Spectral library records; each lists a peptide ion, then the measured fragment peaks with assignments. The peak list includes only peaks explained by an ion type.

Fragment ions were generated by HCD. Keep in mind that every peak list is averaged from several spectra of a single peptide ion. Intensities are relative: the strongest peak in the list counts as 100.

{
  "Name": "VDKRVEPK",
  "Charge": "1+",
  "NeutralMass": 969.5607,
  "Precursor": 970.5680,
  "peakList": [[84.081,2,"K-NH3 immonium"],[244.164,7,"y2"],[384.276,2,"int(KRV)"],[472.275,7,"y4"],[499.299,5,"b4"],[513.316,13,"int(KRVE)"],[628.380,19,"y5"],[710.375,2,"b6-NH3"],[727.412,9,"b6"],[738.458,3,"y6-H2O"],[739.439,6,"y6-NH3"],[756.472,100,"y6"],[952.546,2,"prec-H2O"]]
}
Confidence: 0.99